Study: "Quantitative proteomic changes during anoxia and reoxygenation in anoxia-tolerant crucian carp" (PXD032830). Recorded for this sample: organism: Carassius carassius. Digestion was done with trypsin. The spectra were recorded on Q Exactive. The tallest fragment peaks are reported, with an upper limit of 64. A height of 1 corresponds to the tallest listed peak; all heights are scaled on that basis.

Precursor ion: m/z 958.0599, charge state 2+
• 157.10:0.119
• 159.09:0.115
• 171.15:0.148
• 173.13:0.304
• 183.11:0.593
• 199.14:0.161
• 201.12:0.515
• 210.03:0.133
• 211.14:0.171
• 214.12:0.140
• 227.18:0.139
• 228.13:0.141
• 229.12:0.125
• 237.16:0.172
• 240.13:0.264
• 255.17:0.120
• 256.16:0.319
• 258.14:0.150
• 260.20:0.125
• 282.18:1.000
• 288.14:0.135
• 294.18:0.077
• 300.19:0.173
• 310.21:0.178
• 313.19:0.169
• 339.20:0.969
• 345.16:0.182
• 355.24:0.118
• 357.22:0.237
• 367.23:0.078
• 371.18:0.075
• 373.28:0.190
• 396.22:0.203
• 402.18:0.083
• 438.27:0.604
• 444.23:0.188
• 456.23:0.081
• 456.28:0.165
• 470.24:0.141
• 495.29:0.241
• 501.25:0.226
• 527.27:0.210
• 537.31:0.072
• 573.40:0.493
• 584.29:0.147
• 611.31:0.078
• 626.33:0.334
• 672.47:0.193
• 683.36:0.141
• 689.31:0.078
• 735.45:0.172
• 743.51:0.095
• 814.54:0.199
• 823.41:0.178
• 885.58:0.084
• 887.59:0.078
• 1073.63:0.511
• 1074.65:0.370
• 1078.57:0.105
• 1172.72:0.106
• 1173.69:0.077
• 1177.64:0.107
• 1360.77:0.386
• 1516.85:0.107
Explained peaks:
b3-H2O	282.18
b5-H2O	438.27
b2-H2O	183.11
b2	201.12
y11	1073.63
y5	573.40
y14	1360.77
int(VVG)	256.16
a2	173.13
int(AVS-H2O)	240.13
int(TVVG)	357.22
y8	814.54
y6	672.47
y3	373.28
int(GVGM)	345.16
b3	300.19
int(VGVG)	313.19
b5	456.28
int(VV)	199.14
int(AVS)	258.14
int(VV-CO)	171.15
int(GVG)	214.12
int(IL)	227.18
int(VGM)	288.14
y2	260.20
int(VG)	157.10
int(VVGV)	355.24
y16	1516.85
y12	1172.72
y7	743.51
y9	885.58
y11 2+	537.31
Interpretation: VTVVGVGMVGMAAAVSILLK
Chance of being right: 99%
Theoretical neutral mass: 1914.1046 Da | Error: +0.3 ppm | Measured neutral mass: 1914.105 Da | Order not shown by the fragments: V1-T2, G7-M8, G10-M11, S16-I17, L19-K20